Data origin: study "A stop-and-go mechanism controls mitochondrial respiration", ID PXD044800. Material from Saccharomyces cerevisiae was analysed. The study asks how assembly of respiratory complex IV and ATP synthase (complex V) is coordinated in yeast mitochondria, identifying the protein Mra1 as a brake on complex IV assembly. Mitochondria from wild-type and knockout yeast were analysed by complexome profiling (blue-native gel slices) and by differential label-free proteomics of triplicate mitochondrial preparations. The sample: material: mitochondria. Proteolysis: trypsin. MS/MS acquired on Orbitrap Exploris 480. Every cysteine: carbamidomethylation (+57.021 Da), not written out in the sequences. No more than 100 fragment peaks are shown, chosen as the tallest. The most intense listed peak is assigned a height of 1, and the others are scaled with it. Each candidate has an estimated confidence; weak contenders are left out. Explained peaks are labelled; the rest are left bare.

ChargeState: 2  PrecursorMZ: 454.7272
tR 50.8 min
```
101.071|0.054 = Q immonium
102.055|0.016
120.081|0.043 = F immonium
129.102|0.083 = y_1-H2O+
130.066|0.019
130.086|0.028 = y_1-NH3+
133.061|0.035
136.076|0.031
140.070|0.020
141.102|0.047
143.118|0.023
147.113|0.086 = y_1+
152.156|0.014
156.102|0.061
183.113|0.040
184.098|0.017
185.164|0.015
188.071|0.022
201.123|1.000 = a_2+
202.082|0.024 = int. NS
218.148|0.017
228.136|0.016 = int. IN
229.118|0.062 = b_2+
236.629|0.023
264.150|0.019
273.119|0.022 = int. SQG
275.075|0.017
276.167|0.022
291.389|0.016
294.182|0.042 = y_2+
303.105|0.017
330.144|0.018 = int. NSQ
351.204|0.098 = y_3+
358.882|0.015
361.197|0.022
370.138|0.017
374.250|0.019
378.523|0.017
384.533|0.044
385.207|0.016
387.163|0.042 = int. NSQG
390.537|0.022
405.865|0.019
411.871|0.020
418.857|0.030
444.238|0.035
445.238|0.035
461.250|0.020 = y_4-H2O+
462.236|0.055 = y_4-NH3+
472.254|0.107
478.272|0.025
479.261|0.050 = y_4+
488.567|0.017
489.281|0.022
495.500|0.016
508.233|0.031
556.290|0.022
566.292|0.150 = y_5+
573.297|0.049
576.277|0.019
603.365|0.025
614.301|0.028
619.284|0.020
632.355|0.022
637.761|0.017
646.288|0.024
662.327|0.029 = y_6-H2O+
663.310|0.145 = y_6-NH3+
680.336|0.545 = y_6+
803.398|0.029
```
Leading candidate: DINSQGFK (prob. 99%)
Mass error: -0.1 ppm
Share of listed intensity explained: 67%
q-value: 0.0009
From protein: Dolichol-phosphate mannosyltransferase (DPM1, P14020)
Location: 176-183
Species: Saccharomyces cerevisiae
Stretches of unproven order: D1-I2